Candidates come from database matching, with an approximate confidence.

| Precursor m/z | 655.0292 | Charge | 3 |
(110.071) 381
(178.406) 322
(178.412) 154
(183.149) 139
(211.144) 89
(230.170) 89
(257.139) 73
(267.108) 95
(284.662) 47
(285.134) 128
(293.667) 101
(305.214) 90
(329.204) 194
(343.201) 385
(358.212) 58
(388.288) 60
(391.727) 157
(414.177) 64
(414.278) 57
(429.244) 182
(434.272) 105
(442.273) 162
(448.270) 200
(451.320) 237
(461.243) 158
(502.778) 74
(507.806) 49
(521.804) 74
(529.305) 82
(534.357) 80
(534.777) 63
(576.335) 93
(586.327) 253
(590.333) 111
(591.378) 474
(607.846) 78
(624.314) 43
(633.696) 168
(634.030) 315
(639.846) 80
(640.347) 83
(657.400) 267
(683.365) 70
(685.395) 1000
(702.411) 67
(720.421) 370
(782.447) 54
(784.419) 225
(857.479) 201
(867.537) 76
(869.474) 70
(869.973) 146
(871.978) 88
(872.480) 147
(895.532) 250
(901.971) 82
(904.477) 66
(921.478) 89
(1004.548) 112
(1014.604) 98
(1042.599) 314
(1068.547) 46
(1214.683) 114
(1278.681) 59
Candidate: (tmtpro)-HSGVPIFHEGM(ox)K(tmtpro)
Confidence: very high, 99%
Modified residues: a TMTpro tag on the N-terminus, oxidation on M11 and a TMTpro tag on K12
Calculated mass: 1962.0642 Da
Precursor error: +0.8 ppm
Protein: Cysteine and histidine-rich domain-containing protein 1 (CHORDC1, Q9UHD1)
Location: 179-190
Taxon: Homo sapiens
Neutral mass: 1962.066 Da
Annotation:
(110.071) 381 (H immonium)
(178.406) 322 (unassigned)
(178.412) 154 (unassigned)
(183.149) 139 (internal PI-28)
(211.144) 89 (internal PI)
(230.170) 89 (unassigned)
(257.139) 73 (internal FH-28)
(267.108) 95 (internal HE)
(284.662) 47 (b3-18(2+))
(285.134) 128 (internal FH)
(293.667) 101 (b3(2+))
(305.214) 90 (cleaved tag)
(329.204) 194 (unassigned)
(343.201) 385 (b4(2+))
(358.212) 58 (internal PIF)
(388.288) 60 (unassigned)
(391.727) 157 (b5(2+))
(414.177) 64 (internal FHE)
(414.278) 57 (a1)
(429.244) 182 (y5-64(2+))
(434.272) 105 (unassigned)
(442.273) 162 (b1)
(448.270) 200 (b6(2+))
(451.320) 237 (y1)
(461.243) 158 (y5(2+))
(502.778) 74 (y6-64(2+))
(507.806) 49 (unassigned)
(521.804) 74 (b7(2+))
(529.305) 82 (b2)
(534.357) 80 (y2-64)
(534.777) 63 (y6(2+))
(576.335) 93 (unassigned)
(586.327) 253 (b3)
(590.333) 111 (b8(2+))
(591.378) 474 (y3-64)
(607.846) 78 (y8-64(2+))
(624.314) 43 (internal PIFHE)
(633.696) 168 (parent-64(3+))
(634.030) 315 (parent-64(3+) isotope)
(639.846) 80 (y8(2+))
(640.347) 83 (y8(2+) isotope)
(657.400) 267 (a4)
(683.365) 70 (b10(2+))
(685.395) 1000 (b4)
(702.411) 67 (unassigned)
(720.421) 370 (y4-64)
(782.447) 54 (b5)
(784.419) 225 (y4)
(857.479) 201 (y5-64)
(867.537) 76 (a6)
(869.474) 70 (unassigned)
(869.973) 146 (unassigned)
(871.978) 88 (unassigned)
(872.480) 147 (unassigned)
(895.532) 250 (b6)
(901.971) 82 (unassigned)
(904.477) 66 (unassigned)
(921.478) 89 (y5)
(1004.548) 112 (y6-64)
(1014.604) 98 (a7)
(1042.599) 314 (b7)
(1068.547) 46 (y6)
(1214.683) 114 (y8-64)
(1278.681) 59 (y8)

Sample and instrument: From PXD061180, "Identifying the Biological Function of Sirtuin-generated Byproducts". Species: Homo sapiens. Recorded for this sample: strain: HCT116; material: cell lysate; extract: soluble fraction after 48-58 °C heat gradient; multiplexed treatments: water control, O-acetyl-ADP-ribose, ADP-ribose, nicotinamide, NAD, AMP (1 mM each). The peptides result from digestion with trypsin. Instrument and fragmentation method: Orbitrap Fusion Lumos, HCD.